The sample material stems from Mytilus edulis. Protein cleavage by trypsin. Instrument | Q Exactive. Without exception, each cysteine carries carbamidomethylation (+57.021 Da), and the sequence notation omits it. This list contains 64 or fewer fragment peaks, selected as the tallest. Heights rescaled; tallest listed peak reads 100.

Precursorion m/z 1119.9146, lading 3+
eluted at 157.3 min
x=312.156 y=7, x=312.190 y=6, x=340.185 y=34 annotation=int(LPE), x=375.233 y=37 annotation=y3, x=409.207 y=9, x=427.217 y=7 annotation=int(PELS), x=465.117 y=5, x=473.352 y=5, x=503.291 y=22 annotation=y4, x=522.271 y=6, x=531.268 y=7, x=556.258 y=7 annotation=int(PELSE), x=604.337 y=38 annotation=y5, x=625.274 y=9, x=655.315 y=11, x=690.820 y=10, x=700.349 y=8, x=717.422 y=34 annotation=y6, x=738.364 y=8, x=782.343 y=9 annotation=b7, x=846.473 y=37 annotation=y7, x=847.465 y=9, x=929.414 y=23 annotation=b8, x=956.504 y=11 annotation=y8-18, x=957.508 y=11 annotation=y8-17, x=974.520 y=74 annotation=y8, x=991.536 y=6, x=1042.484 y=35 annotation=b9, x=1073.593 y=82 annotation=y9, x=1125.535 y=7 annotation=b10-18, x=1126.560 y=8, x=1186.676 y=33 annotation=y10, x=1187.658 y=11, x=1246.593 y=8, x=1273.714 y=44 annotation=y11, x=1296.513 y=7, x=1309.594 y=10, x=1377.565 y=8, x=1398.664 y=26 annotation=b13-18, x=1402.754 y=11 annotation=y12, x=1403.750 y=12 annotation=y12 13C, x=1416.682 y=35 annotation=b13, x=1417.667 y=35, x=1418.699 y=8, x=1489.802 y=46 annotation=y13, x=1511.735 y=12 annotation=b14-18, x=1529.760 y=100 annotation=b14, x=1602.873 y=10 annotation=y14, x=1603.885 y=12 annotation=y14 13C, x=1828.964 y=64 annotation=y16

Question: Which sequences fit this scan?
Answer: N[Deamidated]GFPLDHFITTTALPELSESLVQELTQSIR (95%)